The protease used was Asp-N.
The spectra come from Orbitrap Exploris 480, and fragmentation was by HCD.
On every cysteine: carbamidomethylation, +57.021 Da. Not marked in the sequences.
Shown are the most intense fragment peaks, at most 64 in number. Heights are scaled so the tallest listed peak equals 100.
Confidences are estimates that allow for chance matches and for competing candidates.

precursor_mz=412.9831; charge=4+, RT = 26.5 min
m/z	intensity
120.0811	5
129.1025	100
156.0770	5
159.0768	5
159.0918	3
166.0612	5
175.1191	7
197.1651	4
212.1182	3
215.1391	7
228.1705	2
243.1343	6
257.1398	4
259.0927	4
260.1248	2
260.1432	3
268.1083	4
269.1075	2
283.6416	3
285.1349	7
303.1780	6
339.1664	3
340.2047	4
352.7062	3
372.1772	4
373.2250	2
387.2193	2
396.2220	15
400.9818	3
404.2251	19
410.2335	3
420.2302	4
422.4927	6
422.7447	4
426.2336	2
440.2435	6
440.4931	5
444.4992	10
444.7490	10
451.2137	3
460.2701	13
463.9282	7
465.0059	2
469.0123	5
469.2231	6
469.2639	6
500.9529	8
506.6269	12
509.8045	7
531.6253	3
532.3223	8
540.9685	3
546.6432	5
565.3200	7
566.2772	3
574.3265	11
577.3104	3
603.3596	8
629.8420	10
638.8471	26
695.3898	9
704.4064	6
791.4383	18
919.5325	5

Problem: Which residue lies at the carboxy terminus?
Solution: The residue is arginine (R).

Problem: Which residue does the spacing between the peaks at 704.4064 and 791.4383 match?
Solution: Subtraction gives 87.0319, which matches the residue mass of serine (S) (87.0320).

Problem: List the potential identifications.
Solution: MKIEEVKSTAKTQR 99%

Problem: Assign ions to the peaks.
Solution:
ion	m/z
y1	175.1191
y2	303.1780
y3	404.2251
y4	532.3223
y5	603.3596
y6	704.4064
y6++	352.7062
y7	791.4383
y7++	396.2220
y8	919.5325
y8++	460.2701
y9++	509.8045
y9+++	340.2047
y10++	574.3265
y11++	638.8471
y11+++	426.2336
y12++	695.3898
y12+++	463.9282
y13+++	506.6269
b2	260.1432
b3	373.2250
y7-H2O++	387.2193
y10-H2O++	565.3200
y11-H2O++	629.8420
internal IE-CO	215.1391
internal VK	228.1705
internal IE	243.1343
internal EE	259.0927
internal STA	260.1248
internal IEE	372.1772

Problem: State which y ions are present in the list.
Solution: y1, y2, y3, y4, y5, y6, y7, y8, y9, y10, y11, y12 and y13.